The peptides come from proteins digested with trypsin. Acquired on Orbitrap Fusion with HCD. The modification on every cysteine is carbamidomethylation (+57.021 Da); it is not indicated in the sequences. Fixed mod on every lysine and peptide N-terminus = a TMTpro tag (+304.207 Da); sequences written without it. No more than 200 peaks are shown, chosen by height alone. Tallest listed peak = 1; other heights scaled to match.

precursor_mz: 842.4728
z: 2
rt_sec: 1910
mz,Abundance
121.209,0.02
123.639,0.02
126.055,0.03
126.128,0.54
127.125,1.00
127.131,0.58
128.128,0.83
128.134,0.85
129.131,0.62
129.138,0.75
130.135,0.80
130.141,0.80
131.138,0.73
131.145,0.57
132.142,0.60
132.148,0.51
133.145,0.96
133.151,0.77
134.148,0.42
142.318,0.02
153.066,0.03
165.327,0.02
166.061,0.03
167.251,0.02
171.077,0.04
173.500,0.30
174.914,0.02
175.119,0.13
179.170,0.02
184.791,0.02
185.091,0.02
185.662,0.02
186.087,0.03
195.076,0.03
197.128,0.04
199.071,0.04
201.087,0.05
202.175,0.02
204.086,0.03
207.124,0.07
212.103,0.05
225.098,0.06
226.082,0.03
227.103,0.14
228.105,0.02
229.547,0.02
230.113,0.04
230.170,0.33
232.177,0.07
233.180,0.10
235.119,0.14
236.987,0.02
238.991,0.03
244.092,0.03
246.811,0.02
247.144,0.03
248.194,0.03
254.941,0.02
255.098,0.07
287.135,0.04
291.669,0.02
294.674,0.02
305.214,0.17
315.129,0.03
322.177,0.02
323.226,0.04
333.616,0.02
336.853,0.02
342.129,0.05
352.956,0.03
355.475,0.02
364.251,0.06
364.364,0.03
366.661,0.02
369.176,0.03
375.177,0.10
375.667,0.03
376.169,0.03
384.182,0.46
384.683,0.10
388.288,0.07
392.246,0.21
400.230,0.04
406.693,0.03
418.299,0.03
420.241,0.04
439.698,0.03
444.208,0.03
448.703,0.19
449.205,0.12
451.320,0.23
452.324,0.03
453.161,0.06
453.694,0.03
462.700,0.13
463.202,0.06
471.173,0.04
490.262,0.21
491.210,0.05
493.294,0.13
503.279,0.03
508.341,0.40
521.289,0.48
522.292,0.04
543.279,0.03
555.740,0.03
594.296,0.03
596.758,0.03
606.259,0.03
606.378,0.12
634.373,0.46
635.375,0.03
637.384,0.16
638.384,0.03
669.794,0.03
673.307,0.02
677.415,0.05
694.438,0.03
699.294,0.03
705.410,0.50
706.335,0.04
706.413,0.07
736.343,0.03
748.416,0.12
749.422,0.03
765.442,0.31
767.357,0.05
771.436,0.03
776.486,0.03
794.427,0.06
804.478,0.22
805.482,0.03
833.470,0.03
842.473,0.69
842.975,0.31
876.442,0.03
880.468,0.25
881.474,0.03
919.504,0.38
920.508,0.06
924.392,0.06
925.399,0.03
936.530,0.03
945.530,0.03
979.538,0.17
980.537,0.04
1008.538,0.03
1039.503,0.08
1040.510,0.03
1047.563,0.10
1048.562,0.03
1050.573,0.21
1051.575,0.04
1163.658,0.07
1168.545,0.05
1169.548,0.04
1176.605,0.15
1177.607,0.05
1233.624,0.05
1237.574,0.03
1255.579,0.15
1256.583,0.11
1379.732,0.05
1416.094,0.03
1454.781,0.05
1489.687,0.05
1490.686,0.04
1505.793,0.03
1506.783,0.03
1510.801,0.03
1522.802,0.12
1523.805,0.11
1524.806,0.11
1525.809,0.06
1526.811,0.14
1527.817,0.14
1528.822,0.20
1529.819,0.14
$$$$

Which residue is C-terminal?
K, lysine.

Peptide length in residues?
The peptide is 10 residues long.

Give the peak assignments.
y1+ +K 451.320; y2+ +G 508.341; y3+ +E 637.384; y4+ +Q 765.442; y5+ +D 880.468; y6+ +V 979.538; y7+ +A 1050.573; y8+ +I 1163.658; b1+ +S 392.246; b2+ +E 521.289; b3+ +I 634.373; b4+ +A 705.410; b5+ +V 804.478; b6+ +D 919.504; b7+ +Q 1047.563; b8+ +E 1176.605; b9+ +G 1233.624; y4-NH3+ 748.416; b2-H2O+ 503.279; a1+ 364.251; a2+ 493.294; a3+ 606.378; a4+ 677.415; a5+ 776.486; precursor-H2O++ 833.470; precursor++ 842.473; int(DQ) 244.092; int(QEG) 315.129; intact tag 305.214; reporter 126.128; reporter 127.125; reporter 127.131; reporter 128.128; reporter 128.134; reporter 129.131; reporter 129.138; reporter 130.135; reporter 130.141; reporter 131.138; reporter 131.145; reporter 132.142; reporter 132.148; reporter 133.145; reporter 133.151; reporter 134.148; y1+ iso1 452.324; b2+ iso1 522.292; b3+ iso1 635.375; y3+ iso1 638.384; b4+ iso1 706.413; y4-NH3+ iso1 749.422; b5+ iso1 805.482; precursor++ iso1 842.975; y5+ iso1 881.474; b6+ iso1 920.508; y6+ iso1 980.537; b7+ iso1 1048.562; y7+ iso1 1051.575; b8+ iso1 1177.607

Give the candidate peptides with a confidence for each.
SEIAVDQEGK
Confidence: 99%